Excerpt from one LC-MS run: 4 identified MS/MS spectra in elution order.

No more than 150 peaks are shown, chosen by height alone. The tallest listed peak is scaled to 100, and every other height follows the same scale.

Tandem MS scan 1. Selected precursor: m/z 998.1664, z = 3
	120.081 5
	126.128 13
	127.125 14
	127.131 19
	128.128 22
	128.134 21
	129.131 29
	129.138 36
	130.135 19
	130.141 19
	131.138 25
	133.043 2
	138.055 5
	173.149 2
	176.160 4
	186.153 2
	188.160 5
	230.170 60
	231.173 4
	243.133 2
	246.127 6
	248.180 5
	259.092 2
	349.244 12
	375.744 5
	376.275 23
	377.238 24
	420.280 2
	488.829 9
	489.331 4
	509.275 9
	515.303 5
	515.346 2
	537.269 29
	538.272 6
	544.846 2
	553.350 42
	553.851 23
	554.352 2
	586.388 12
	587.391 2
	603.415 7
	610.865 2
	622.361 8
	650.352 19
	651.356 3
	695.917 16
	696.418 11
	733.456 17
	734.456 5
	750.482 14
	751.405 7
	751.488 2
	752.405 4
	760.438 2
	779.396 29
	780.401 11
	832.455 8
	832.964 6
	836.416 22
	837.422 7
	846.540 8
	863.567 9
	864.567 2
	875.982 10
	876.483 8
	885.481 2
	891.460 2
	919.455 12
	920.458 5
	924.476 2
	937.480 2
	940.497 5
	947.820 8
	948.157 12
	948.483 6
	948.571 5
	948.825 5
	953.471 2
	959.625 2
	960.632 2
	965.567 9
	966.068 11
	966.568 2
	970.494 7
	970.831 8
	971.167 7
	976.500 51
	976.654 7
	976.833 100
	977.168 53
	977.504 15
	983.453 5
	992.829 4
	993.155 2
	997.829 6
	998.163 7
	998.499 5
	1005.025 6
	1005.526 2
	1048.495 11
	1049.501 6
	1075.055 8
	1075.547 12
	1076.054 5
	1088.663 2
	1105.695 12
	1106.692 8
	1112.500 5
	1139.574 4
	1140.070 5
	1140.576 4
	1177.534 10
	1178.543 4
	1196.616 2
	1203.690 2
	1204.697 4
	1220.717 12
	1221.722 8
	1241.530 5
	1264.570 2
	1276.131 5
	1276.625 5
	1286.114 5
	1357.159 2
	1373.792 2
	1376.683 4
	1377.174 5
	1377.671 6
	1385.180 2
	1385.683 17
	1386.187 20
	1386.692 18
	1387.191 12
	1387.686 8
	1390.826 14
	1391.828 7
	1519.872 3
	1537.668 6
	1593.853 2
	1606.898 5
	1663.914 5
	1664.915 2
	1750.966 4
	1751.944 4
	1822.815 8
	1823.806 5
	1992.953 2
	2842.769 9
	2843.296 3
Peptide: (tmt)-FC(cam)LEGM(ox)EESGSEGLDELIFARK(tmt) picked at isotope +1
Probability correct: 99%
Modified residues: a TMT 6/10/11-plex tag on the N-terminus, carbamidomethylation on C2, oxidation on M6 and a TMT 6/10/11-plex tag on K22
Theoretical neutral mass: 2990.4771 Da
Matched intensity: 78%
From protein: Cytosolic non-specific dipeptidase (CNDP2, Q96KP4)
Precursor neutral mass: 2991.477 Da (M+1 peak)
Order not fixed by the main ion series: G13-L14, A20-R21
Assignments: 120.081 imm F | 126.128 tag reporter | 127.125 tag reporter | 127.131 tag reporter | 128.128 tag reporter | 128.134 tag reporter | 129.131 tag reporter | 129.138 tag reporter | 130.135 tag reporter | 130.141 tag reporter | 131.138 tag reporter | 133.043 imm C(cam) | 230.170 intact tag | 231.173 intact tag isotope | 243.133 internal-LE | 259.092 internal-EE | 349.244 a1+ | 375.744 y4++ | 376.275 y1+ | 377.238 b1+ | 488.829 y6++ | 489.331 y6++ isotope | 509.275 a2+ | 515.346 y2-NH3+ | 537.269 b2+ | 538.272 b2+ isotope | 553.350 y7++ | 553.851 y7++ isotope | 554.352 y7++ 2nd isotope | 586.388 y3-NH3+ | 587.391 y3-NH3+ isotope | 603.415 y3+ | 610.865 y8++ | 622.361 a3+ | 650.352 b3+ | 651.356 b3+ isotope | 695.917 y10++ | 696.418 y10++ isotope | 733.456 y4-NH3+ | 734.456 y4-NH3+ isotope | 750.482 y4+ | 751.405 a4+ | 751.488 y4+ isotope | 752.405 a4+ isotope | 760.438 y11++ | 779.396 b4+ | 780.401 b4+ isotope | 832.455 y13++ | 836.416 b5+ | 837.422 b5+ isotope | 846.540 y5-NH3+ | 863.567 y5+ | 864.567 y5+ isotope | 875.982 y14++ | 876.483 y14++ isotope | 919.455 b6-CH4SO+ | 920.458 b6-CH4SO+ isotope | 940.497 y15++ | 959.625 y6-NH3+ | 960.632 y6-NH3+ isotope | 976.500 precursor-CH4SO+++ | 976.654 y6+ | 976.833 precursor-CH4SO+++ isotope | 977.168 precursor-CH4SO+++ 2nd isotope | 977.504 precursor-CH4SO+++ 3rd isotope | 983.453 b6+ | 997.829 precursor+++ | 998.163 precursor+++ isotope | 998.499 precursor+++ 2nd isotope | 1005.025 y16++ | 1005.526 y16++ isotope | 1048.495 b7-CH4SO+ | 1049.501 b7-CH4SO+ isotope | 1088.663 y7-NH3+ | 1105.695 y7+ | 1106.692 y7+ isotope | 1112.500 b7+ | 1177.534 b8-CH4SO+ | 1178.543 b8-CH4SO+ isotope | 1203.690 y8-NH3+ | 1204.697 y8-NH3+ isotope | 1220.717 y8+ | 1221.722 y8+ isotope | 1241.530 b8+ | 1264.570 b9-CH4SO+ | 1373.792 y10-NH3+ | 1390.826 y10+ | 1391.828 y10+ isotope | 1519.872 y11+ | 1537.668 b12-CH4SO+ | 1606.898 y12+ | 1663.914 y13+ | 1664.915 y13+ isotope | 1750.966 y14+

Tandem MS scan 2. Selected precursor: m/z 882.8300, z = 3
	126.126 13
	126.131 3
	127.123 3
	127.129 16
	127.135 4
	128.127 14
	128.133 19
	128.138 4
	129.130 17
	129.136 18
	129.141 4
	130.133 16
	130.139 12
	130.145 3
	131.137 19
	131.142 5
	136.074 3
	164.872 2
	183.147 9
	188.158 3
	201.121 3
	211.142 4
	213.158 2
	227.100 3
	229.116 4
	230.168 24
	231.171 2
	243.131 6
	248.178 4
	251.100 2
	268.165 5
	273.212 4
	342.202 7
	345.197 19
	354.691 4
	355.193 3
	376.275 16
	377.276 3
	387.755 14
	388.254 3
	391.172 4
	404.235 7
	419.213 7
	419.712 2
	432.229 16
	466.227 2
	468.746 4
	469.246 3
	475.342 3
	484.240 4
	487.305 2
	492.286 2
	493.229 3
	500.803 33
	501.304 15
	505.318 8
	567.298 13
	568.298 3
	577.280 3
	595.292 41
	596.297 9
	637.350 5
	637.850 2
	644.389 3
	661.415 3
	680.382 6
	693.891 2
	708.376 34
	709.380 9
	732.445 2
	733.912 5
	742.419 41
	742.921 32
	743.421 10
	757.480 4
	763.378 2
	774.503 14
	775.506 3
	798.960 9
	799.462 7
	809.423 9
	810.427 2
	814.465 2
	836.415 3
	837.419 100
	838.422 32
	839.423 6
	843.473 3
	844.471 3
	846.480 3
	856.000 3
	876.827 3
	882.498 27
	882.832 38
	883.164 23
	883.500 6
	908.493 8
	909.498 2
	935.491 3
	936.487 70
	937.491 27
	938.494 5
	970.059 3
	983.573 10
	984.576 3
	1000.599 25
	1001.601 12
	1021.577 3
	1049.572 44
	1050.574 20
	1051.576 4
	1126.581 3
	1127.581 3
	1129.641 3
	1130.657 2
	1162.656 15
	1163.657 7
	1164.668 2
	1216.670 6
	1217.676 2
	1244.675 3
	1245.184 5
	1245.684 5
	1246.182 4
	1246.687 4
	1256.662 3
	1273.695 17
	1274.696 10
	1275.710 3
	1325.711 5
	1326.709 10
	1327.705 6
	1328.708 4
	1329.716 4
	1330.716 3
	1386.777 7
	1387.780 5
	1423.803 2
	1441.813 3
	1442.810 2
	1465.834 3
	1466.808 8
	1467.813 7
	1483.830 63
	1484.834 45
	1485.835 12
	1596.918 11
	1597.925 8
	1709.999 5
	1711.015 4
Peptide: (tmt)-DSYIEVLLPLGSEPELREK(tmt) picked at isotope +1
Probability correct: 99%
Modified residues: a TMT 6/10/11-plex tag on the N-terminus and a TMT 6/10/11-plex tag on K19
Theoretical neutral mass: 2644.4729 Da
Matched intensity: 91%
From protein: Acyl-coenzyme A thioesterase 9, mitochondrial (ACOT9, Q9Y305)
Precursor neutral mass: 2645.468 Da (M+1 peak)
Order not fixed by the main ion series: P14-E15
Assignments: 126.126 tag reporter | 126.131 tag reporter | 127.123 tag reporter | 127.129 tag reporter | 127.135 tag reporter | 128.127 tag reporter | 128.133 tag reporter | 128.138 tag reporter | 129.130 tag reporter | 129.136 tag reporter | 129.141 tag reporter | 130.133 tag reporter | 130.139 tag reporter | 130.145 tag reporter | 131.137 tag reporter | 131.142 tag reporter | 136.074 imm Y | 183.147 internal-LP-CO | 201.121 internal-EV-CO | 211.142 internal-LP | 213.158 internal-VL | 227.100 internal-EP | 229.116 internal-EV | 230.168 intact tag | 231.171 intact tag isotope | 243.131 internal-IE | 251.100 internal-SY | 268.165 internal-PLG | 342.202 internal-IEV | 345.197 b1+ | 376.275 y1+ | 377.276 y1+ isotope | 387.755 y4++ | 388.254 y4++ isotope | 404.235 a2+ | 432.229 b2+ | 484.240 internal-PLGSE | 487.305 y2-H2O+ | 492.286 y6-NH3++ | 493.229 internal-SYIE | 500.803 y6++ | 501.304 y6++ isotope | 505.318 y2+ | 567.298 a3+ | 568.298 a3+ isotope | 577.280 b3-H2O+ | 595.292 b3+ | 596.297 b3+ isotope | 637.350 y9++ | 637.850 y9++ isotope | 644.389 y3-NH3+ | 661.415 y3+ | 680.382 a4+ | 693.891 y10++ | 708.376 b4+ | 709.380 b4+ isotope | 733.912 y11-NH3++ | 742.419 y11++ | 742.921 y11++ isotope | 743.421 y11++ 2nd isotope | 757.480 y4-NH3+ | 774.503 y4+ | 775.506 y4+ isotope | 798.960 y12++ | 799.462 y12++ isotope | 809.423 a5+ | 810.427 a5+ isotope | 837.419 b5+ | 838.422 b5+ isotope | 839.423 b5+ 2nd isotope | 876.827 precursor-NH3+++ | 882.498 precursor+++ | 882.832 precursor+++ isotope | 883.164 precursor+++ 2nd isotope | 883.500 precursor+++ 3rd isotope | 908.493 a6+ | 909.498 a6+ isotope | 936.487 b6+ | 937.491 b6+ isotope | 938.494 b6+ 2nd isotope | 983.573 y6-NH3+ | 984.576 y6-NH3+ isotope | 1000.599 y6+ | 1001.601 y6+ isotope | 1021.577 a7+ | 1049.572 b7+ | 1050.574 b7+ isotope | 1051.576 b7+ 2nd isotope | 1129.641 y7+ | 1162.656 b8+ | 1163.657 b8+ isotope | 1164.668 b8+ 2nd isotope | 1216.670 y8+ | 1217.676 y8+ isotope | 1256.662 y9-NH3+ | 1273.695 y9+ | 1274.696 y9+ isotope | 1275.710 y9+ 2nd isotope | 1386.777 y10+ | 1387.780 y10+ isotope | 1466.808 y11-NH3+ | 1467.813 y11-NH3+ isotope | 1483.830 y11+ | 1484.834 y11+ isotope | 1485.835 y11+ 2nd isotope | 1596.918 y12+ | 1597.925 y12+ isotope | 1709.999 y13+ | 1711.015 y13+ isotope

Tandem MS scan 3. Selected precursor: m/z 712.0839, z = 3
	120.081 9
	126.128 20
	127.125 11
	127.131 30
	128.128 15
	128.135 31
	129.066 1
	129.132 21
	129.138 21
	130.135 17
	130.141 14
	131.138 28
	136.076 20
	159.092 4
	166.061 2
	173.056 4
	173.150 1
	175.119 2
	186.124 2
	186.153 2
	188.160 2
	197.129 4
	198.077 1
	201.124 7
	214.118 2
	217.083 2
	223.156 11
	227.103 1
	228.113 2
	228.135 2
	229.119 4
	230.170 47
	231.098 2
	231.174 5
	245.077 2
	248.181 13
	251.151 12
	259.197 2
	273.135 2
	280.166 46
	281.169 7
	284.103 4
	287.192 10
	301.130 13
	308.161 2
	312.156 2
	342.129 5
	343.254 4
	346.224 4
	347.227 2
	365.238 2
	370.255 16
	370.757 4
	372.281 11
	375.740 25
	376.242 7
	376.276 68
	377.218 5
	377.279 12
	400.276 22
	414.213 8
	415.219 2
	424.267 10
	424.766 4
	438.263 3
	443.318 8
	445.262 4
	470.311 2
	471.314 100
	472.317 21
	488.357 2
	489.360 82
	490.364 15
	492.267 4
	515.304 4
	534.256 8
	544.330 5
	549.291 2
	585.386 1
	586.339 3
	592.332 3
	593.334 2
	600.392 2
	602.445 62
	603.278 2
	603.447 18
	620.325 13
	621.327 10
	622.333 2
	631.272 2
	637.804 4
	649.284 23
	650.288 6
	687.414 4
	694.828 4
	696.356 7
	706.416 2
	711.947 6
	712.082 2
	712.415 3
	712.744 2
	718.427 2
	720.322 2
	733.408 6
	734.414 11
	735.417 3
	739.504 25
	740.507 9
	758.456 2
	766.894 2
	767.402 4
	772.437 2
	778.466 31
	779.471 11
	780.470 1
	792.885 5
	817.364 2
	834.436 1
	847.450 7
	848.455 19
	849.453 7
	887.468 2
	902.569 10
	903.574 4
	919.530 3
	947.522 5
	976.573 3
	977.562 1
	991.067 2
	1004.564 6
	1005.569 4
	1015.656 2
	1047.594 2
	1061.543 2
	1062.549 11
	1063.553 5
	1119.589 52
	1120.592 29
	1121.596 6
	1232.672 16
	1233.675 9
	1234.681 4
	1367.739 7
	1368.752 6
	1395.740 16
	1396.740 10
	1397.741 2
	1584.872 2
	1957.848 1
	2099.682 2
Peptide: (tmt)-GLAPD(-h2o)LPEDLYHLIK(tmt)
Probability correct: 85%
Runners-up: other (prob. 15%)
Modified residues: a TMT 6/10/11-plex tag on the N-terminus, dehydration on D5 and a TMT 6/10/11-plex tag on K15
Theoretical neutral mass: 2133.2240 Da
Matched intensity: 74%
From protein: Small ribosomal subunit protein uS15 (RPS13, P62277)
Precursor neutral mass: 2133.230 Da
Order not fixed by the main ion series: P4-L6, P7-E8
Assignments: 126.128 tag reporter | 127.125 tag reporter | 127.131 tag reporter | 128.128 tag reporter | 128.135 tag reporter | 129.132 tag reporter | 129.138 tag reporter | 130.135 tag reporter | 130.141 tag reporter | 131.138 tag reporter | 136.076 imm Y | 201.124 internal-DL-CO | 217.083 internal-ED-CO | 223.156 internal-HL-CO | 227.103 internal-PE | 229.119 internal-DL | 230.170 intact tag | 231.174 intact tag isotope | 245.077 internal-ED | 251.151 internal-HL | 259.197 a1+ | 273.135 internal-YH-CO | 287.192 b1+ | 301.130 internal-YH | 308.161 internal-PD(-h2o)L | 342.129 internal-PED | 370.255 y4++ | 370.757 y4++ isotope | 372.281 a2+ | 376.276 y1+ | 377.279 y1+ isotope | 400.276 b2+ | 414.213 internal-LYH | 415.219 internal-LYH isotope | 443.318 a3+ | 471.314 b3+ | 472.317 b3+ isotope | 489.360 y2+ | 490.364 y2+ isotope | 534.256 internal-PD(-h2o)LPE | 602.445 y3+ | 603.447 y3+ isotope | 649.284 internal-PD(-h2o)LPED | 650.288 internal-PD(-h2o)LPED isotope | 712.082 precursor+++ | 712.415 precursor+++ isotope | 712.744 precursor+++ 2nd isotope | 739.504 y4+ | 740.507 y4+ isotope | 778.466 b6+ | 779.471 b6+ isotope | 780.470 b6+ 2nd isotope | 902.569 y5+ | 903.574 y5+ isotope | 976.573 a8+ | 1004.564 b8+ | 1005.569 b8+ isotope | 1015.656 y6+ | 1119.589 b9+ | 1120.592 b9+ isotope | 1121.596 b9+ 2nd isotope | 1232.672 b10+ | 1233.675 b10+ isotope | 1234.681 b10+ 2nd isotope | 1367.739 a11+ | 1368.752 a11+ isotope | 1395.740 b11+ | 1396.740 b11+ isotope | 1397.741 b11+ 2nd isotope

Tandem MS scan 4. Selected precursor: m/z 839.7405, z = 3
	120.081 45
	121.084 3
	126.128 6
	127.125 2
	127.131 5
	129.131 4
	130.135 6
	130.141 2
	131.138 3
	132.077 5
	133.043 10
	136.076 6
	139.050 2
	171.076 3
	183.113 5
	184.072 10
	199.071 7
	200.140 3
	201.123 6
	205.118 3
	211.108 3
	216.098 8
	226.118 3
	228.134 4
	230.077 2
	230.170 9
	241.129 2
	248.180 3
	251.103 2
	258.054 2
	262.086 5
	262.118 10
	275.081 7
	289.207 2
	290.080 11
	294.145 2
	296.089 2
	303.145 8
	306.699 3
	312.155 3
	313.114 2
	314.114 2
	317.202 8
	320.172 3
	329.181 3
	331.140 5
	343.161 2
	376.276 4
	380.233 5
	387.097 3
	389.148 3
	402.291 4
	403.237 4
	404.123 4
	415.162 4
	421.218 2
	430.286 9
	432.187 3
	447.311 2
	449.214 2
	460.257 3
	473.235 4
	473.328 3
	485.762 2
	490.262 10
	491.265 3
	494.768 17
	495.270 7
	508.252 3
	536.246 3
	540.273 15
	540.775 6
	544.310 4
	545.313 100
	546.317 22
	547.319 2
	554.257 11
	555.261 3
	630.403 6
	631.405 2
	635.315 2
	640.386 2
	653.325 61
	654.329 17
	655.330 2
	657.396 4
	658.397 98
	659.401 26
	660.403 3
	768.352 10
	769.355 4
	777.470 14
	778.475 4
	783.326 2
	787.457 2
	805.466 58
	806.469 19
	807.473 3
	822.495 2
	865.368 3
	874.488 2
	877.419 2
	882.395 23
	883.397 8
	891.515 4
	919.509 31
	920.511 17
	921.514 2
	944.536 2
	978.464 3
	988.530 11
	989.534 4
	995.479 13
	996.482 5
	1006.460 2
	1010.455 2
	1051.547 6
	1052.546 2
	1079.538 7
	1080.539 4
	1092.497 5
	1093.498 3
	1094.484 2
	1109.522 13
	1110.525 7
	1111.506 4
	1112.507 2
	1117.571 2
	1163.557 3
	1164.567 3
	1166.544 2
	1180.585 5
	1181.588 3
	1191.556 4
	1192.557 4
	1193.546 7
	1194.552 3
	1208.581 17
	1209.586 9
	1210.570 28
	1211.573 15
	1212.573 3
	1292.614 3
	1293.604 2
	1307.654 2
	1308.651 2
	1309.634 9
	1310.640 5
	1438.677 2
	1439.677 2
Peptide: (tmt)-SLDLFNC(cam)EVTNLNDYRESV
Probability correct: 99%
Modified residues: a TMT 6/10/11-plex tag on the N-terminus and carbamidomethylation on C7
Theoretical neutral mass: 2516.2056 Da
Matched intensity: 81%
From protein: Acidic leucine-rich nuclear phosphoprotein 32 family member B (ANP32B, Q92688)
Precursor neutral mass: 2516.200 Da
Order not fixed by the main ion series: R16-E17, S18-V19
Assignments: 120.081 imm F | 121.084 imm F isotope | 126.128 tag reporter | 127.125 tag reporter | 127.131 tag reporter | 129.131 tag reporter | 130.135 tag reporter | 130.141 tag reporter | 131.138 tag reporter | 133.043 imm C(cam) | 136.076 imm Y | 183.113 internal-VT-H2O | 200.140 internal-NL-CO | 201.123 internal-VT | 205.118 y2+ | 216.098 internal-TN | 228.134 internal-NL | 230.077 internal-ND | 230.170 intact tag | 262.086 internal-C(cam)E-CO | 262.118 internal-FN | 275.081 internal-NC(cam) | 289.207 a1+ | 290.080 internal-C(cam)E | 317.202 b1+ | 320.172 internal-YR | 329.181 internal-TNL | 343.161 internal-LND | 389.148 internal-C(cam)EV | 402.291 a2+ | 404.123 internal-NC(cam)E | 430.286 b2+ | 449.214 internal-YRE | 473.235 y4-NH3+ | 490.262 y4+ | 491.265 y4+ isotope | 536.246 internal-YRES | 545.313 b3+ | 546.317 b3+ isotope | 547.319 b3+ 2nd isotope | 630.403 a4+ | 631.405 a4+ isotope | 635.315 y5-H2O+ | 640.386 b4-H2O+ | 653.325 y5+ | 654.329 y5+ isotope | 655.330 y5+ 2nd isotope | 658.397 b4+ | 659.401 b4+ isotope | 660.403 b4+ 2nd isotope | 768.352 y6+ | 769.355 y6+ isotope | 777.470 a5+ | 778.475 a5+ isotope | 787.457 b5-H2O+ | 805.466 b5+ | 806.469 b5+ isotope | 807.473 b5+ 2nd isotope | 865.368 y7-NH3+ | 882.395 y7+ | 883.397 y7+ isotope | 891.515 a6+ | 919.509 b6+ | 920.511 b6+ isotope | 921.514 b6+ 2nd isotope | 995.479 y8+ | 996.482 y8+ isotope | 1051.547 a7+ | 1052.546 a7+ isotope | 1079.538 b7+ | 1080.539 b7+ isotope | 1092.497 y9-NH3+ | 1093.498 y9-NH3+ isotope | 1109.522 y9+ | 1110.525 y9+ isotope | 1180.585 a8+ | 1181.588 a8+ isotope | 1191.556 b8-NH3+ | 1192.557 y10-H2O+ | 1193.546 y10-NH3+ | 1194.552 y10-NH3+ isotope | 1208.581 b8+ | 1209.586 b8+ isotope | 1210.570 y10+ | 1211.573 y10+ isotope | 1212.573 y10+ 2nd isotope | 1292.614 y11-NH3+ | 1307.654 b9+ | 1308.651 b9+ isotope | 1309.634 y11+ | 1310.640 y11+ isotope | 1438.677 y12+ | 1439.677 y12+ isotope

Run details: The sample was sourced from Homo sapiens. Experimental condition: material: lung tissue; clinical group: never-smoker lung adenocarcinoma without EGFR or ALK alteration; extract: tryptic peptides, high-pH reversed-phase fraction, global proteome; fraction: 14. Cleaved with trypsin. How were the spectra acquired? On Q Exactive, using HCD.